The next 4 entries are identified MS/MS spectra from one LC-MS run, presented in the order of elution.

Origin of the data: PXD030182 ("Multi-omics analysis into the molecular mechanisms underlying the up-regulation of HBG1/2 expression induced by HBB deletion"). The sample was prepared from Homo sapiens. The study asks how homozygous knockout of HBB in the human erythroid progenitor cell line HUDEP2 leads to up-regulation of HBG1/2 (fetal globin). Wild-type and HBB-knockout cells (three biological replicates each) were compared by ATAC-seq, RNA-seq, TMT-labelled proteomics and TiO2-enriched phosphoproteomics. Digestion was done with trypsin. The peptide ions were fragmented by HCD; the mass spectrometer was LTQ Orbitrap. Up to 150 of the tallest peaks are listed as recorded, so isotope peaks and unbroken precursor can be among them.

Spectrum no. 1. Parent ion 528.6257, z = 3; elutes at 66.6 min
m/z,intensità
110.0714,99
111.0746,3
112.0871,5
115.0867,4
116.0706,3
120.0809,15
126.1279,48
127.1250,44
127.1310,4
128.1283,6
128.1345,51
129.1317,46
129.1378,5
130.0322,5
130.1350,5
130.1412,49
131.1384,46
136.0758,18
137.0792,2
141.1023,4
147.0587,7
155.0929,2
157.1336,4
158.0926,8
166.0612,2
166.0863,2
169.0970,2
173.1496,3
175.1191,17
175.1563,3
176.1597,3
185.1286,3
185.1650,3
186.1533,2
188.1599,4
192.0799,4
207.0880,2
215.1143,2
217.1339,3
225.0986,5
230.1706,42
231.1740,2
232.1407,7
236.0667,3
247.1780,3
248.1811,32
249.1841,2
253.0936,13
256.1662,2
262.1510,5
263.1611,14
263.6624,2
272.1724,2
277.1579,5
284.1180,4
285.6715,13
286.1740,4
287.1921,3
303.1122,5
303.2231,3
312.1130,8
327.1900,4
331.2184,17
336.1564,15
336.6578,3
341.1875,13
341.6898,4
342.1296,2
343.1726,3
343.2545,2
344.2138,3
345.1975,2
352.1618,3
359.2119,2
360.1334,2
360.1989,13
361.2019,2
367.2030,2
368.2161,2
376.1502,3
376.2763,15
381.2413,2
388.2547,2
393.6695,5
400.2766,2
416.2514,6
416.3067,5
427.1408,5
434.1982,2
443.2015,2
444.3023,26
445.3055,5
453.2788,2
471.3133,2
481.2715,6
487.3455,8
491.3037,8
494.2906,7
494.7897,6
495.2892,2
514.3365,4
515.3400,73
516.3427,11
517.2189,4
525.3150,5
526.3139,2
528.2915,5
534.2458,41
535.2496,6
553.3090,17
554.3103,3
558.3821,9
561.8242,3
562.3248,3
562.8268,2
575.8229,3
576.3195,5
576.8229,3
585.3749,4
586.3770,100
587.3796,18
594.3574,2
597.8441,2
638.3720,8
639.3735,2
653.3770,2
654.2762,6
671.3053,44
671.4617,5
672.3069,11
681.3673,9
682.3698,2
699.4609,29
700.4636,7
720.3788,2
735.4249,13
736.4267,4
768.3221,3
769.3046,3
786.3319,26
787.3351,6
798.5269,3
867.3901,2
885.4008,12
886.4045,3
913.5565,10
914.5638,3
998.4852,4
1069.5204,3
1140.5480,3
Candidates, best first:
  [+229.1629]-TLAALVDHC[+71.0371]QGR [good, 90%]
Identified fragments: immonium H (110.0714); immonium H M+1 (111.0746); immonium R-NH3 (112.0871); tag reporter (126.1279); tag reporter (127.1250); tag reporter (127.1310); tag reporter (128.1283); tag reporter (128.1345); tag reporter (129.1317); tag reporter (129.1378); tag reporter (130.1350); tag reporter (130.1412); tag reporter (131.1384); int LA-CO (157.1336); y1-NH3 (158.0926); y1 (175.1191); int LA (185.1286); y2-NH3 (215.1143); int DH-CO (225.0986); cleaved tag (230.1706); cleaved tag M+1 (231.1740); y2 (232.1407); int DH (253.0936); int LAA (256.1662); int HC[+71.0371]-CO (284.1180); int C[+71.0371]Q (303.1122); a1 (303.2231); int HC[+71.0371] (312.1130); b1 (331.2184); y5++ (336.1564); y5++ M+1 (336.6578); y3-NH3 (343.1726); int VDH (352.1618); int C[+71.0371]QG (360.1334); y3 (360.1989); y3 M+1 (361.2019); y6++ (393.6695); a2 (416.3067); int DHC[+71.0371] (427.1408); y7-H2O++ (434.1982); y7++ (443.2015); b2 (444.3023); b2 M+1 (445.3055); a3 (487.3455); b3 (515.3400); b3 M+1 (516.3427); y4-NH3 (517.2189); y4 (534.2458); y4 M+1 (535.2496); a4 (558.3821); b4 (586.3770); b4 M+1 (587.3796); y5-NH3 (654.2762); y5 (671.3053); a5 (671.4617); y5 M+1 (672.3069); b5 (699.4609); b5 M+1 (700.4636); y6-H2O (768.3221); y6-NH3 (769.3046); y6 (786.3319); y6 M+1 (787.3351); b6 (798.5269); y7-H2O (867.3901); y7 (885.4008); y7 M+1 (886.4045); b7 (913.5565); b7 M+1 (914.5638); y8 (998.4852); y9 (1069.5204)

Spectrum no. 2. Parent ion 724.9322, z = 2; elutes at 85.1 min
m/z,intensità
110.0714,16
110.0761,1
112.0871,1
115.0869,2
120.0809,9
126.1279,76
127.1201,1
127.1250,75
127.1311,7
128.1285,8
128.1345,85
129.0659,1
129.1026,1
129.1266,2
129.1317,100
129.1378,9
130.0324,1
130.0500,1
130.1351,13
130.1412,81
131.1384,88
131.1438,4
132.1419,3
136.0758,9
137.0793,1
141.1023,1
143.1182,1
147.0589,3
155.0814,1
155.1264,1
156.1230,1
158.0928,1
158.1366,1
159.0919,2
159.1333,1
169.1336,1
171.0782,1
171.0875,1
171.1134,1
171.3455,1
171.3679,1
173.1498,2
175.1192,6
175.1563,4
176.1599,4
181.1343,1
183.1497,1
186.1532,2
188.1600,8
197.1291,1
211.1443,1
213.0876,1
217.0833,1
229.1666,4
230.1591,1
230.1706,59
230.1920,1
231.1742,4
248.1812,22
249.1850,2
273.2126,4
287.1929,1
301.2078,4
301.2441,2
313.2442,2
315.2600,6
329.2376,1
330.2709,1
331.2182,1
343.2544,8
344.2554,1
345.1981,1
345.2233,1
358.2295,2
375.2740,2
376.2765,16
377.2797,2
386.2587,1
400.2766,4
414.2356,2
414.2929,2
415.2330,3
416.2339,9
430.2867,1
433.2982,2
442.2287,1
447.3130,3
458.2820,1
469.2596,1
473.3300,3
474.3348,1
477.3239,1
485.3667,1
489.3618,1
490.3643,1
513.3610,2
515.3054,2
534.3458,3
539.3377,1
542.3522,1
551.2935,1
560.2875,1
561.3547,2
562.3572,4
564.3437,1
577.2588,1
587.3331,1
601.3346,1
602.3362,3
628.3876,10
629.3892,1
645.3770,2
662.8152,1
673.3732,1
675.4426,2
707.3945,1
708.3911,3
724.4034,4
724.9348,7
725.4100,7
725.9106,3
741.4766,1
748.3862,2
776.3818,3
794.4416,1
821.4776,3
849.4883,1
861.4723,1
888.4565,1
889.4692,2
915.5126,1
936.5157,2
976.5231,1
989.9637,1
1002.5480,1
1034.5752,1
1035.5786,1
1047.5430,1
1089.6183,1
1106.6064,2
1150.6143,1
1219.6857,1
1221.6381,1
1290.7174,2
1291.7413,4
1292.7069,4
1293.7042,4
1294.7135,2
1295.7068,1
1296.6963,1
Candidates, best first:
  [+229.1629]-LGLDIC[+71.0371]SAK[+229.1629] [good, 90%]
Identified fragments: tag reporter (126.1279); tag reporter (127.1201); tag reporter (127.1250); tag reporter (127.1311); tag reporter (128.1285); tag reporter (128.1345); tag reporter (129.1266); tag reporter (129.1317); tag reporter (129.1378); tag reporter (130.1351); tag reporter (130.1412); tag reporter (131.1384); tag reporter (131.1438); tag reporter M+1 (132.1419); cleaved tag (230.1706); cleaved tag M+1 (231.1742); a1 (315.2600); b1 (343.2544); b1 M+1 (344.2554); y1 (376.2765); y1 M+1 (377.2797); b2 (400.2766); y2-NH3 (430.2867); y2 (447.3130); a3 (485.3667); b3 (513.3610); y3 (534.3458); b4 (628.3876); b4 M+1 (629.3892); y4 (708.3911); prec++ (724.9348); b5 (741.4766); y5 (821.4776); b6 (915.5126); b7 (1002.5480); y8 (1106.6064)

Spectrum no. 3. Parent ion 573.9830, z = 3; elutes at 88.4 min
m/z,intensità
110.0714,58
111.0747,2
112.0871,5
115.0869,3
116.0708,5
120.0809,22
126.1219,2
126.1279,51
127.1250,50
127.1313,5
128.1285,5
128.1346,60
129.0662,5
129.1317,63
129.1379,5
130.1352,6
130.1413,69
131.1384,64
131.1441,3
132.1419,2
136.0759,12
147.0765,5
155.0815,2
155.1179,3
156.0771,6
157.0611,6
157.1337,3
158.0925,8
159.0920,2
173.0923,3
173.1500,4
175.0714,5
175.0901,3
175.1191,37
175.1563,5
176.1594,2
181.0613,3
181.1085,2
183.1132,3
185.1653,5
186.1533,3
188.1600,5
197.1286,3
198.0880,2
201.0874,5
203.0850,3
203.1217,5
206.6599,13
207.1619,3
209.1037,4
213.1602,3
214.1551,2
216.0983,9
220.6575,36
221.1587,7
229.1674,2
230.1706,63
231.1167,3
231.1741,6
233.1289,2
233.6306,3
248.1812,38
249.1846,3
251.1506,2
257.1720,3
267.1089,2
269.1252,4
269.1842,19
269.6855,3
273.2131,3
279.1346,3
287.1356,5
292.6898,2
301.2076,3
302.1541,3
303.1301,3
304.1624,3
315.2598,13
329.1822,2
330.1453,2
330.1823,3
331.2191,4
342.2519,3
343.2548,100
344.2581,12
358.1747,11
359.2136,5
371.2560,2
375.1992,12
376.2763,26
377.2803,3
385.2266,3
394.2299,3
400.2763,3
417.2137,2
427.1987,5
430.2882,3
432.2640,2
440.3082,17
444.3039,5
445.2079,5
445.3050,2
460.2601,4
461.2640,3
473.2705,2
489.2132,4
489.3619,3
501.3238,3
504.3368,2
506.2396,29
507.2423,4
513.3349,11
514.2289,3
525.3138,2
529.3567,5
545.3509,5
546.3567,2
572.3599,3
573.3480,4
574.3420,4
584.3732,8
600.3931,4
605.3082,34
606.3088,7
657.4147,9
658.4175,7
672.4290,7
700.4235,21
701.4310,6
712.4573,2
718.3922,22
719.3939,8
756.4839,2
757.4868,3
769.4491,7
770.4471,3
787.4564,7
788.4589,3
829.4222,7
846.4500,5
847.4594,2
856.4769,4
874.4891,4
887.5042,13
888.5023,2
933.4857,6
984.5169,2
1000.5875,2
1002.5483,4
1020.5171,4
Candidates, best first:
  (+229.16)-LPPYSSQLVMAER [firm, 99%]
Identified fragments: immonium R-NH3 (112.0871); tag reporter (126.1219); tag reporter (126.1279); tag reporter (127.1250); tag reporter (127.1313); tag reporter (128.1285); tag reporter (128.1346); tag reporter (129.1317); tag reporter (129.1379); tag reporter (130.1352); tag reporter (130.1413); tag reporter (131.1384); tag reporter (131.1441); tag reporter M+1 (132.1419); immonium Y (136.0759); int SS-CO (147.0765); int SS-H2O (157.0611); y1-NH3 (158.0925); int AE-CO (173.0923); int SS (175.0714); int MA-CO (175.0901); y1 (175.1191); int LV-CO (185.1653); int SQ-H2O (198.0880); int AE (201.0874); int MA (203.0850); int VM-CO (203.1217); int LV (213.1602); int SQ (216.0983); cleaved tag (230.1706); int VM (231.1167); cleaved tag M+1 (231.1741); y2-NH3 (287.1356); int VMA (302.1541); int SSQ (303.1301); y2 (304.1624); a1 (315.2598); int SQL (329.1822); b1 (343.2548); b1 M+1 (344.2581); y3-NH3 (358.1747); y3 (375.1992); b2 (440.3082); int PPYS (445.2079); y4-NH3 (489.2132); y4 (506.2396); y4 M+1 (507.2423); y5 (605.3082); y5 M+1 (606.3088); a4 (672.4290); b4 (700.4235); b4 M+1 (701.4310); y6 (718.3922); y6 M+1 (719.3939); b5-H2O (769.4491); b5-H2O M+1 (770.4471); b5 (787.4564); b5 M+1 (788.4589); y7-NH3 (829.4222); y7 (846.4500); y7 M+1 (847.4594); b6-H2O (856.4769); b6 (874.4891); y8 (933.4857); b7 (1002.5483); y9 (1020.5171)

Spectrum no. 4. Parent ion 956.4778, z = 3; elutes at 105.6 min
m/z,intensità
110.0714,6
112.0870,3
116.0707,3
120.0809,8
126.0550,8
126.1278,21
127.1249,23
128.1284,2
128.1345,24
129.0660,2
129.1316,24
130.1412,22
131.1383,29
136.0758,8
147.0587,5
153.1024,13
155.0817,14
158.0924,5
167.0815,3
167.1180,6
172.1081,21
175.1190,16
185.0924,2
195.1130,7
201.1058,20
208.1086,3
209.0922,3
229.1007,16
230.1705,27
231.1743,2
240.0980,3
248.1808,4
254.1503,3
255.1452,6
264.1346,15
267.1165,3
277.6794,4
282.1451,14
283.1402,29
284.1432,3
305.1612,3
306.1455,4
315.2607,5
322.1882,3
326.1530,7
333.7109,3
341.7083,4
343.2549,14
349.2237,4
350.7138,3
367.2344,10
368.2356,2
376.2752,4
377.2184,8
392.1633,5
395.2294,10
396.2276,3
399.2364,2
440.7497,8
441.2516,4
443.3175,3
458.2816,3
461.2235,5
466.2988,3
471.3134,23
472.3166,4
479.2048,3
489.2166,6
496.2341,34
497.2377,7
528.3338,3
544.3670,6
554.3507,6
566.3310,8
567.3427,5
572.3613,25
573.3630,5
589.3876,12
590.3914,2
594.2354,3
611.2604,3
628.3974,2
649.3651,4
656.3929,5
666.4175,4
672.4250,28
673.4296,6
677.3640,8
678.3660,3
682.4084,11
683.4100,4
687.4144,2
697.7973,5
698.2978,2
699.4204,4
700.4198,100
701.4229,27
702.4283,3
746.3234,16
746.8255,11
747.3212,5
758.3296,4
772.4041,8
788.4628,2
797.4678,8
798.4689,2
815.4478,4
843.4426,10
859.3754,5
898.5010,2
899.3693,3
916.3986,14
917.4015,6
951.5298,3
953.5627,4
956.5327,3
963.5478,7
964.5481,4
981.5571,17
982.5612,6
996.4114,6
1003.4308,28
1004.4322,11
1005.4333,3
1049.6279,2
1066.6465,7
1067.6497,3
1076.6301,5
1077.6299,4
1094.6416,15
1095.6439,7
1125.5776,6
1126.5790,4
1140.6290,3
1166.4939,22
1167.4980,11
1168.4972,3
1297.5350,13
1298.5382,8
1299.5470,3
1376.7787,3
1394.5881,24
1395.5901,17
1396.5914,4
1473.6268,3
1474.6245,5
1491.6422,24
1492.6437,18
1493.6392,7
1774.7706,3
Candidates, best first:
  [+229.1629]-LQTQPPSLPGQPPMYSGTFDC[+71.0371]FR [good, 90%]
Identified fragments: immonium R-NH3 (112.0870); immonium F (120.0809); tag reporter (126.1278); tag reporter (127.1249); tag reporter (128.1284); tag reporter (128.1345); tag reporter (129.1316); tag reporter (130.1412); tag reporter (131.1383); immonium Y (136.0758); int PG (155.0817); y1-NH3 (158.0924); int PS-H2O (167.0815); int PP-CO (167.1180); y1 (175.1190); int PS (185.0924); int PP (195.1130); int PM-CO (201.1058); int PM (229.1007); cleaved tag (230.1705); cleaved tag M+1 (231.1743); int PPS-H2O (264.1346); int PPS (282.1451); int PGQ (283.1402); int PGQ M+1 (284.1432); y2-NH3 (305.1612); int GTF (306.1455); a1 (315.2607); y2 (322.1882); int PPM (326.1530); b1 (343.2549); int PMY (392.1633); int PPSL (395.2294); int LPGQ (396.2276); a2 (443.3175); b2 (471.3134); b2 M+1 (472.3166); y3-NH3 (479.2048); int PPMY (489.2166); y3 (496.2341); y3 M+1 (497.2377); a3 (544.3670); b3-H2O (554.3507); b3 (572.3613); b3 M+1 (573.3630); y4-NH3 (594.2354); y4 (611.2604); a4 (672.4250); a4 M+1 (673.4296); b4-H2O (682.4084); b4-H2O M+1 (683.4100); y11++ (697.7973); y11++ M+1 (698.2978); b4 (700.4198); b4 M+1 (701.4229); b4 M+2 (702.4283); y12++ (746.3234); y12++ M+1 (746.8255); y12++ M+2 (747.3212); y5 (758.3296); b5 (797.4678); b5 M+1 (798.4689); y6 (859.3754); y7-NH3 (899.3693); y7 (916.3986); y7 M+1 (917.4015); a7 (953.5627); b7-H2O (963.5478); b7-H2O M+1 (964.5481); b7 (981.5571); b7 M+1 (982.5612); y8 (1003.4308); y8 M+1 (1004.4322); y8 M+2 (1005.4333); a8 (1066.6465); a8 M+1 (1067.6497); b8-H2O (1076.6301); b8-H2O M+1 (1077.6299); b8 (1094.6416); b8 M+1 (1095.6439); y9 (1166.4939); y9 M+1 (1167.4980); y9 M+2 (1168.4972); y10 (1297.5350); y10 M+1 (1298.5382); y10 M+2 (1299.5470); b11 (1376.7787); y11 (1394.5881); y11 M+1 (1395.5901); y11 M+2 (1396.5914); y12-H2O (1473.6268); y12-NH3 (1474.6245); y12 (1491.6422); y12 M+1 (1492.6437); y12 M+2 (1493.6392)